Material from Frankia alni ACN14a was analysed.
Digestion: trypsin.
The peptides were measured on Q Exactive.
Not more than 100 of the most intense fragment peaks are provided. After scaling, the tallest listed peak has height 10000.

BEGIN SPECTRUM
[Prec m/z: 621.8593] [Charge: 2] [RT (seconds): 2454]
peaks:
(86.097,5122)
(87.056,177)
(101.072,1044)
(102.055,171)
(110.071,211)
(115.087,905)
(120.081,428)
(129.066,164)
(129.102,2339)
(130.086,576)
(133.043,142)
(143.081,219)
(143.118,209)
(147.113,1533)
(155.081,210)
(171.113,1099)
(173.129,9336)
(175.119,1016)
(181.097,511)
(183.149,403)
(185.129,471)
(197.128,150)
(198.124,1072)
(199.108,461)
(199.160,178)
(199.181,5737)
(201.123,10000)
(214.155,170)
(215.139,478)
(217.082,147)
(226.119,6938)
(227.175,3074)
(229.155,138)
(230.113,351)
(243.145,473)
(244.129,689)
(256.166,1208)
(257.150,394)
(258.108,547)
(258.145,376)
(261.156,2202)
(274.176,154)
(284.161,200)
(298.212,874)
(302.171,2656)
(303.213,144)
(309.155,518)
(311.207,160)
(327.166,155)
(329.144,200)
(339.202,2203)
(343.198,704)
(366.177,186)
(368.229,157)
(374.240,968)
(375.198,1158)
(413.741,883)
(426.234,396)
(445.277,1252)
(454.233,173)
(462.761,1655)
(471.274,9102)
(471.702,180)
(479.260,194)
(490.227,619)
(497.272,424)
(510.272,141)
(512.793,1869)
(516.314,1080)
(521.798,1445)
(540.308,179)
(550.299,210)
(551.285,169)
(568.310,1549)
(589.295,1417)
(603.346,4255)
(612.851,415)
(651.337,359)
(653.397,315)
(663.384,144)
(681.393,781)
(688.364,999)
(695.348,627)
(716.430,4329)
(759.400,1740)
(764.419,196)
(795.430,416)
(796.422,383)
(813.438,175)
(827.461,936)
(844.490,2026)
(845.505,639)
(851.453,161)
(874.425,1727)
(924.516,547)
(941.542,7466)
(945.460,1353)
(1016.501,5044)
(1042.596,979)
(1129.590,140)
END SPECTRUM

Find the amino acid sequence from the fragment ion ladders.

For the precursor at m/z 621.8593 in charge state 2+, the neutral mass is 1241.704 Da.

The y-ion series, read from the C-terminus, with a start of 19.018 (water plus a proton):
y1 147.113: +128.095 = K
y2 261.156: +114.043 = N
y3 374.240: +113.084 = L/I
y4 445.277: +71.037 = A
y5 516.314: +71.037 = A
y6 603.346: +87.032 = S
y7 716.430: +113.084 = L/I
y8 844.490: +128.060 = Q
y9 941.542: +97.052 = P
y10 1042.596: +101.054 = T
What is left from the last y ion to MH+: 200.12 = possibly L/I + S, or T + V

b series, read from the N-terminus, beginning at a proton (1.007):
b2 201.123: +200.116 = possibly L/I + S, or T + V
b3 302.171: +101.048 = T

Combined: (200.116 Da)TPQLSAALNK. These steps give only the mass of each gap. L stands for leucine or isoleucine, which have the same mass.

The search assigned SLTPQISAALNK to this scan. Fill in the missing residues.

SL weighs 200.116, for the gap of 200.116.
Peptide mass: 1241.698 Da (calculated).

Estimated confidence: confident, 99%
Annotated peaks: 201.123 (b_2), 173.129 (a_2), 471.274 (y_9++), 941.542 (y_9), 226.119 (int. PQ), 86.097 (imm(L/I)), 716.430 (y_7), 603.346 (y_6), 302.171 (b_3), 129.102 (y_1-H2O), 339.202 (int. PQI), 261.156 (y_2), 844.490 (y_8), 512.793 (y_10-H2O++), 462.761 (y_9-NH3++), 568.310 (int. PQISAA), 147.113 (y_1), 521.798 (y_10++), 445.277 (y_4), 256.166 (int. AAL), 171.113 (int. TP-CO), 516.314 (y_5), 198.124 (int. PQ-CO), 101.072 (imm(Q)), 1042.596 (y_10), 374.240 (y_3), 827.461 (y_8-NH3), 115.087 (int. AA-CO), 413.741 (y_8-H2O++), 343.198 (int. ISAA), 244.129 (y_2-NH3), 130.086 (y_1-NH3), 924.516 (y_9-NH3), 309.155 (int. TPQ-H2O), 181.097 (int. TP-H2O), 215.139 (int. LT), 243.145 (y_2-H2O), 185.129 (int. AL), 199.108 (int. TP), 497.272 (int. PQISA), 612.851 (p-H2O++), 426.234 (int. PQIS), 230.113 (int. SAA), 143.081 (int. AA), 284.161 (b_3-H2O), 87.056 (imm(N)), 327.166 (int. TPQ), 274.176 (a_3), 197.128 (int. LT-H2O)